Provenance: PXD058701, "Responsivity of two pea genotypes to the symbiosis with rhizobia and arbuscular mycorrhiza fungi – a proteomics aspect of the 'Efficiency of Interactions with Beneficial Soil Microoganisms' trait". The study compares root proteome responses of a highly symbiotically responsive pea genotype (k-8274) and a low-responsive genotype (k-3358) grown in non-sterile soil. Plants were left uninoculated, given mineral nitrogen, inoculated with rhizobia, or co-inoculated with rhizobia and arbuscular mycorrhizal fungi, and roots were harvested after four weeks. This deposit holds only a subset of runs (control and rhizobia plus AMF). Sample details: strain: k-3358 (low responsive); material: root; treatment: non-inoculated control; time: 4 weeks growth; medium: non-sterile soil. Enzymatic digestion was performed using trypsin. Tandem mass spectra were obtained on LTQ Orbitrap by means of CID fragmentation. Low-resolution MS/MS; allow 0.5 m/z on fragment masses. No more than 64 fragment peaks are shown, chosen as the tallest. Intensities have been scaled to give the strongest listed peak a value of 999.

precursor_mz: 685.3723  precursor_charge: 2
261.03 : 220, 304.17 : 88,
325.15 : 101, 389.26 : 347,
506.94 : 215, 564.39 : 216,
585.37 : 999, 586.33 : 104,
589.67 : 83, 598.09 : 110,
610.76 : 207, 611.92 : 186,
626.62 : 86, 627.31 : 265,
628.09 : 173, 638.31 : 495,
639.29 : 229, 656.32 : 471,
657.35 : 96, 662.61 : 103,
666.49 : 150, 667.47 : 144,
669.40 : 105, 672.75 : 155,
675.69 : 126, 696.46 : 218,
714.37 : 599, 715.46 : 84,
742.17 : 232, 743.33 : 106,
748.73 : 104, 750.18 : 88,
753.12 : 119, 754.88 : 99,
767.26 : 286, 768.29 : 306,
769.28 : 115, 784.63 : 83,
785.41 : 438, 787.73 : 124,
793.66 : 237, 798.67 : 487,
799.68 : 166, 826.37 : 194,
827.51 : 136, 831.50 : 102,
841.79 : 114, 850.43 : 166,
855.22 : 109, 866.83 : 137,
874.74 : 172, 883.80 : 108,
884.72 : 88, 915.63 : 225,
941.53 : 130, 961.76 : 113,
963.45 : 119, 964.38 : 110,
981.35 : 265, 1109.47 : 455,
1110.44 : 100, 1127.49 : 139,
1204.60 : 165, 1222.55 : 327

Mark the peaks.
ion	m/z
y(2)	261.03
y(3)	389.26
y(5)	585.37
y(6)	714.37
y(8)	941.53
y(9)	1127.49
y(9)(2+)	564.39
b(5)	656.32
b(6)	785.41
b(8)	981.35
b(9)	1109.47
b(10)	1222.55
b(5)-H2O	638.31
b(6)-H2O	767.26
b(6)-NH3	768.29
b(8)-H2O	963.45
b(10)-H2O	1204.60
y(5)+i	586.33
b(5)+i	657.35
y(6)+i	715.46
b(6)-NH3+i	769.28
b(9)+i	1110.44

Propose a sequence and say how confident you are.
EIWNIEPVKLE
Confidence in the match: near certain

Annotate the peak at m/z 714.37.
At m/z 714.37 the ion is y(6), which denotes the last 6 residues (EPVKLE), charge 1+.

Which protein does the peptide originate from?
Alpha-1,4 glucan phosphorylase (KIW84_011729, A0A9D5BFS4, Pisum sativum), residues 985 to 995.

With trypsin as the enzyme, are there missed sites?
1 altogether: after K9.

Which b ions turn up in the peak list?
b5, b6, b8, b9 and b10.